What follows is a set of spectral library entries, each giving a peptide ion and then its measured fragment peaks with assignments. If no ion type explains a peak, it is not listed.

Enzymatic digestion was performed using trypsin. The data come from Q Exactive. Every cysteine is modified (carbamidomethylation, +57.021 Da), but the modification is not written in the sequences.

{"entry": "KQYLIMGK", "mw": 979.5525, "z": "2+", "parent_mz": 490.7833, "mz_values": [129.102,130.086,136.076,147.113,186.124,187.108,204.134,239.150,240.134,249.160,277.155,292.129,335.175,390.239,403.198,405.213,420.225,448.259,505.313,516.281,533.309,561.343,646.392,724.406,835.442,852.465], "intensity_values": [100.0,20.2,18.8,24.2,13.0,6.2,57.6,9.9,16.9,8.1,22.0,14.9,45.4,11.5,6.3,21.9,5.8,18.0,5.4,8.3,7.4,10.0,12.5,23.7,8.5,14.1], "ann": ["y_1-H2O","y_1-NH3","imm Y","y_1","y_2-H2O","y_2-NH3","y_2","b_2-H2O","b_2-NH3","int(YL-CO)","int(YL)","int(QY)","y_3","int(YLI)","b_3-NH3","int(QYL)","b_3","y_4","a_4","b_4-NH3","b_4","y_5","b_5","y_6","y_7-NH3","y_7"]}
Confidence: very high, 99%

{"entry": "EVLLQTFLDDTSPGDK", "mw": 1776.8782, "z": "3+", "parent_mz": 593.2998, "mz_values": [120.081,201.123,221.129,229.118,242.150,249.123,262.140,270.109,319.162,324.192,342.203,398.204,416.214,437.276,455.287,503.247,604.296,666.384,719.318,834.349,947.435], "intensity_values": [100.0,21.2,6.5,18.6,5.9,7.1,7.5,19.1,9.2,13.6,17.8,10.7,93.8,7.3,12.0,19.6,21.8,11.5,13.2,51.1,22.9], "ann": ["imm F","a_2","int(TF-CO)","b_2","int(LQ)","int(TF)","y_2","int(PGD)","y_3","b_3-H2O","b_3","y_4-H2O","y_4","b_4-H2O","b_4","y_5","y_6","b_6-H2O","y_7","y_8","y_9"]}
Confidence: very high, 99%

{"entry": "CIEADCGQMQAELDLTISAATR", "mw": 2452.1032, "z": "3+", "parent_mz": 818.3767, "mz_values": [175.119,246.127,260.106,274.122,347.204,418.241,474.202,505.274,589.229,618.357,719.406,832.490,934.343,947.518,1060.603,1189.646,1260.685,1371.708], "intensity_values": [26.1,84.3,34.8,35.8,26.3,30.8,18.8,35.9,36.7,70.6,96.3,85.0,23.4,100.0,61.2,47.3,26.9,22.2], "ann": ["y_1","a_2","int(QM)","b_2","y_3","y_4","b_4","y_5","b_5","y_6","y_7","y_8","b_8","y_9","y_10","y_11","y_12","y_13-NH3"]}
Confidence: very high, 99%

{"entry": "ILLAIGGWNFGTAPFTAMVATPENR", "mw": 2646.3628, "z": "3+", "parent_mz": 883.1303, "mz_values": [185.128,199.181,217.133,227.176,245.129,289.162,298.213,328.165,340.260,346.177,355.235,383.302,411.297,498.232,515.258,524.381,616.305,687.343,786.411,917.446,988.486,1089.537,1316.643,1333.657,1334.656], "intensity_values": [11.4,21.2,43.5,66.5,27.9,23.1,16.5,64.5,42.4,14.9,10.5,18.5,38.7,12.7,73.2,17.6,76.3,100.0,68.6,70.3,39.9,24.2,14.7,42.4,53.6], "ann": ["int(LA)","a_2","int(PF-CO)","b_2","int(PF)","y_2","int(LLA)","int(PFT-H2O)","b_3","int(PFT)","int(LAIG)","a_4","b_4","y_4-NH3","y_4","b_5","y_5","y_6","y_7","y_8","y_9","y_10","y_12-NH3","y_12","y_12 isotope"]}
Confidence: very high, 99%

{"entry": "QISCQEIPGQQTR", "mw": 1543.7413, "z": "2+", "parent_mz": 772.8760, "mz_values": [133.043,175.119,214.155,224.139,242.150,248.070,258.108,289.096,311.171,312.156,376.129,418.139,471.201,505.172,668.351,669.334,686.358,728.303,729.289,763.877,799.441,928.479,1039.524,1056.546,1216.573,1303.604], "intensity_values": [2.9,5.0,27.4,2.9,6.0,5.6,7.2,5.4,4.4,3.8,6.4,5.2,2.6,7.3,3.9,8.2,100.0,3.9,7.4,7.5,16.3,13.1,3.6,9.2,7.0,34.1], "ann": ["imm C(cam)","y_1","a_2","b_2-H2O","b_2","int(SC)","int(QE)","int(CQ)","b_3-H2O","b_3-NH3","int(SCQ)","int(CQE)","b_4-H2O","int(SCQE)","y_6-H2O","y_6-NH3","y_6","b_6-H2O","b_6-NH3","p-H2O^2","y_7","y_8","y_9-NH3","y_9","y_10","y_11"]}
Confidence: very high, 99%